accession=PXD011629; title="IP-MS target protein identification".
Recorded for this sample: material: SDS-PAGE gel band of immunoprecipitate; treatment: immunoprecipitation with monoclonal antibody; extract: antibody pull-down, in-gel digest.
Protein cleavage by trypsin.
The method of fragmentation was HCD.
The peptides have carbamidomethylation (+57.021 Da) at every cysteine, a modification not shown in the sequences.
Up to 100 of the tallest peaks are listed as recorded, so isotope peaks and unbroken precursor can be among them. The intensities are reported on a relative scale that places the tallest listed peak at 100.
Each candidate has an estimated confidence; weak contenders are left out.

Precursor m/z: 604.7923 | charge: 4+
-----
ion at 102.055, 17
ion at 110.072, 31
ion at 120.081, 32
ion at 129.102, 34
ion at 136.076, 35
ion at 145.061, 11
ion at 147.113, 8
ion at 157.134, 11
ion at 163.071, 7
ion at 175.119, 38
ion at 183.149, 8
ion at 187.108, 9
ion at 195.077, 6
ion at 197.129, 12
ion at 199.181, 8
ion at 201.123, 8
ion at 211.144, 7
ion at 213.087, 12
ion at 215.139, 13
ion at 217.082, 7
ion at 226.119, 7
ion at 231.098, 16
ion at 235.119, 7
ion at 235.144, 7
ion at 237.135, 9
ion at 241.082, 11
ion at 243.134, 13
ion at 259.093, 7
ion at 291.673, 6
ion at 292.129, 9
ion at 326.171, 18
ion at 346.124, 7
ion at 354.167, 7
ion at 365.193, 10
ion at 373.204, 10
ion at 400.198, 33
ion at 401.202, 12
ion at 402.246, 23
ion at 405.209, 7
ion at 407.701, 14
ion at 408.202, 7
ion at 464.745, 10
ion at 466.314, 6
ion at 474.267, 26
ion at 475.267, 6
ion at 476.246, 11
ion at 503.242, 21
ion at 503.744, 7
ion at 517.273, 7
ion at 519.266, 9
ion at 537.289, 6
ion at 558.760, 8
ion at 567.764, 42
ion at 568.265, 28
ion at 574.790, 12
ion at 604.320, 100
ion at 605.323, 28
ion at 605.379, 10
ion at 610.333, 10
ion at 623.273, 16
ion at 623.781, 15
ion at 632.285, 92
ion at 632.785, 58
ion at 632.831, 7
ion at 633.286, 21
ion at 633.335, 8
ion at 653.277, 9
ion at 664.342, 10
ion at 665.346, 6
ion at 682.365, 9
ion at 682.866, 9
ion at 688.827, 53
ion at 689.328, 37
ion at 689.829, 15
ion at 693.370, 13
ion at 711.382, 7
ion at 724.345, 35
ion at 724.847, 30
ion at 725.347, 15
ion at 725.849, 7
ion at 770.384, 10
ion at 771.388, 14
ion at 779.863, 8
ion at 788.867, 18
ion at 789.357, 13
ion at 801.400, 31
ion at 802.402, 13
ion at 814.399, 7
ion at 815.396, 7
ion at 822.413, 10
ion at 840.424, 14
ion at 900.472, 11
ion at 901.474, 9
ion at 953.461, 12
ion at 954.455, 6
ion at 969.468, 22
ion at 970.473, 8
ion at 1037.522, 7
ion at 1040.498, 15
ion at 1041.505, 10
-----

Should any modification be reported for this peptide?
Nope.

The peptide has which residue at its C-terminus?
Arginine, R.

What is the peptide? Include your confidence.
YVHPLTEEAIEEMERDGLER, secure, 99%

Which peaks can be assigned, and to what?
- 102.055: immonium E
- 110.072: immonium H
- 136.076: immonium Y
- 175.119: y1
- 183.149: int(PL-CO)
- 197.129: int(LT-H2O)
- 211.144: int(PL)
- 213.087: int(TE-H2O)
- 215.139: int(LT)
- 231.098: int(TE)
- 235.119: int(HP)
- 235.144: a2
- 237.135: int(VH)
- 241.082: int(EE-H2O)
- 243.134: int(IE)
- 259.093: int(EE)
- 373.204: y6++
- 400.198: b3
- 401.202: b3 isotope
- 474.267: y4
- 475.267: y4 isotope
- 503.242: y8++
- 503.744: y8++ isotope
- 558.760: y9-H2O++
- 567.764: y9++
- 568.265: y9++ isotope
- 610.333: b5
- 623.273: y10-H2O++
- 623.781: y10-H2O++ isotope
- 632.285: y10++
- 632.785: y10++ isotope
- 633.286: y10++ 2nd isotope
- 688.827: y11++
- 689.328: y11++ isotope
- 689.829: y11++ 2nd isotope
- 693.370: b6-H2O
- 711.382: b6
- 724.345: y12++
- 724.847: y12++ isotope
- 725.347: y12++ 2nd isotope
- 725.849: y12++ 3rd isotope
- 779.863: y13-H2O++
- 788.867: y13++
- 822.413: b7-H2O
- 840.424: b7
- 969.468: b8
- 970.473: b8 isotope
- 1040.498: b9
- 1041.505: b9 isotope

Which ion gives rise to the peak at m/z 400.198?
The ion b3 accounts for m/z 400.198: the first 3 residues (YVH), charge 1+.

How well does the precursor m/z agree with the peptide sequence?
The error is +1.0 ppm relative to the theoretical m/z of 604.7917.